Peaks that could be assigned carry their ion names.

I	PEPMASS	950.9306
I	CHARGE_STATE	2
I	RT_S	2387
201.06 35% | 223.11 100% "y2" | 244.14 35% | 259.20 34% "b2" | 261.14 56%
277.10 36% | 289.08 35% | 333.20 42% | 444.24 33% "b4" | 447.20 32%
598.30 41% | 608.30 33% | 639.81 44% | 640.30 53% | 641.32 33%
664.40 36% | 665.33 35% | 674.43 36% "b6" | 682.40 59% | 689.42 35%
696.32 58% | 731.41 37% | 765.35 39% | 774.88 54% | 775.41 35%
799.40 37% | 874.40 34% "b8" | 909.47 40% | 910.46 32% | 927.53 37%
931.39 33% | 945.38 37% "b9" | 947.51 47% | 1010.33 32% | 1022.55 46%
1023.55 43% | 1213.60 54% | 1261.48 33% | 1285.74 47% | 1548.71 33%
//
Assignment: EEGKTEEAAM(ox)EGLSSLFG - 90%
Modifications: oxidation on M10; Molecular formula: C79H125N19O33S; Monoisotopic mass: 1899.8408 Da; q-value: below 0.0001; Protein's organism: Nitrosopumilus maritimus; Precursor neutral mass: 1899.847 Da

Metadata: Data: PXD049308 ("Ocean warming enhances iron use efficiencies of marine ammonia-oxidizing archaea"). Species sampled: Nitrosopumilus maritimus SCM1. The study asks how growth temperature and iron availability interact to shape iron requirements and iron use efficiency in the marine ammonia-oxidizing archaeon Nitrosopumilus maritimus SCM1. Cultures were grown at 23, 27 and 32 °C under low-iron (250 nM) and high-iron (1.25 µM) conditions, and whole-cell proteomes were compared. The sample: strain: SCM1; material: whole cells; medium: trace metal clean medium with 1 mM ammonia. The proteins were cleaved with trypsin. Note that the instrument was Orbitrap Fusion. Fragment tolerance: 0.5 m/z.